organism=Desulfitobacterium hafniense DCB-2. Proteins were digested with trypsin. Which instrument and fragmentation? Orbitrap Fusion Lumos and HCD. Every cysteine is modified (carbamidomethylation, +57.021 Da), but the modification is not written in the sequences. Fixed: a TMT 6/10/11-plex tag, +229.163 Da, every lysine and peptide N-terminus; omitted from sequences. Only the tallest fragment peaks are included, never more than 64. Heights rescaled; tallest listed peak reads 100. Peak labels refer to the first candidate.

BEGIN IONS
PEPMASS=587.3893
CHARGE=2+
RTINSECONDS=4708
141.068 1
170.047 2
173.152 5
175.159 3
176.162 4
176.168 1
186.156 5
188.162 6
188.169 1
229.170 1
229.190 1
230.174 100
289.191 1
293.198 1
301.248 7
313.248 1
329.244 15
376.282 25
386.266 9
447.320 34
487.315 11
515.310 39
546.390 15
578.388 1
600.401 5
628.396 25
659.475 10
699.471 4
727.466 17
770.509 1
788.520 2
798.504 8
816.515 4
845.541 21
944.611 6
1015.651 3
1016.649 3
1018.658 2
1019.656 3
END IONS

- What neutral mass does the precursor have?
  1172.764 Da, found by subtracting 1.00728 from the m/z and multiplying the difference by 2.

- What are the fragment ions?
  * 376.282 = y(1)
* 447.320 = y(2)
* 546.390 = y(3)
* 659.475 = y(4)
* 788.520 = y(5)
* 845.541 = y(6)
* 329.244 = b(1)
* 386.266 = b(2)
* 515.310 = b(3)
* 628.396 = b(4)
* 727.466 = b(5)
* 798.504 = b(6)
* 770.509 = y(5)-H2O
* 301.248 = a(1)
* 487.315 = a(3)
* 600.401 = a(4)
* 699.471 = a(5)
* 578.388 = parent-H2O++
* 230.174 = tag ion

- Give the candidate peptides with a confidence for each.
  VGELVAK (99%)